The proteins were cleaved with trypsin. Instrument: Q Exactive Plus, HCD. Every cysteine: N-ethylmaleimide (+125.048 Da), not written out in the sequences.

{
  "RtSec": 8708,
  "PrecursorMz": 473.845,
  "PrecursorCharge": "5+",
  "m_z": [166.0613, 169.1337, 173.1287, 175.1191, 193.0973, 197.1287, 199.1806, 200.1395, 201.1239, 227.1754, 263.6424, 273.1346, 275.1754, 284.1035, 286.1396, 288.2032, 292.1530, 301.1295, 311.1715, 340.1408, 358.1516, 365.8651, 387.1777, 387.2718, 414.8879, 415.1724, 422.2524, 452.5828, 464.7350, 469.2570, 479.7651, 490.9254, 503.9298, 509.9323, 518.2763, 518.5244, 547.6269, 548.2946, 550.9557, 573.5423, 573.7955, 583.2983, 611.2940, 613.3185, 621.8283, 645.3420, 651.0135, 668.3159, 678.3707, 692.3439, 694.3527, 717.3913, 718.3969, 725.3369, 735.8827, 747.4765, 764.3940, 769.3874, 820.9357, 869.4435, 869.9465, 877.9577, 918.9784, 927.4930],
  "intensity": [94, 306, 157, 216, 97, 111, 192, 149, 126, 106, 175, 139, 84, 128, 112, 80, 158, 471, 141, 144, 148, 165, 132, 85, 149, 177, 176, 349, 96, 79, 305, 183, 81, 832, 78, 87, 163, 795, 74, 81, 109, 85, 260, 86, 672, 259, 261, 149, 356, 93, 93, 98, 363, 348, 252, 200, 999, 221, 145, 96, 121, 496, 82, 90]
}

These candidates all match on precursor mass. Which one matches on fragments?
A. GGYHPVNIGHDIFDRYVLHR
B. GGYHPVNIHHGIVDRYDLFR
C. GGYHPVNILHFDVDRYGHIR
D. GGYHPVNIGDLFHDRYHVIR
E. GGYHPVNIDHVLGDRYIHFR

Answer: D

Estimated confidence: 99%
Matched peaks: y1 +R at 175.1191 | y2 +I at 288.2032 | y3 +V at 387.2718 | y6 2+ +RYH at 422.2524 | y7 2+ +D at 479.7651 | y8 2+ +H at 548.2946 | y8 3+ at 365.8651 | y9 2+ +F at 621.8283 | y9 3+ at 414.8879 | y10 2+ +L at 678.3707 | y10 3+ at 452.5828 | y11 2+ +D at 735.8827 | y11 3+ at 490.9254 | y12 2+ +G at 764.3940 | y12 3+ at 509.9323 | y13 2+ +I at 820.9357 | y13 3+ at 547.6269 | y14 2+ +N at 877.9577 | y15 2+ +V at 927.4930 | y16 3+ +P at 651.0135 | b4 at 415.1724 | b6 +PV at 611.2940 | b7 +N at 725.3369 | y9-NH3 2+ at 613.3185 | y14-NH3 2+ at 869.4435 | y15-NH3 2+ at 918.9784 | a4 at 387.1777 | a6 at 583.2983 | PV-CO internal at 169.1337 | PV internal at 197.1287 | YH-CO internal at 273.1346 | IGD internal at 286.1396 | YH internal at 301.1295 | PVN internal at 311.1715 | GYH internal at 358.1516 | y14-NH3 2+ isotope at 869.9465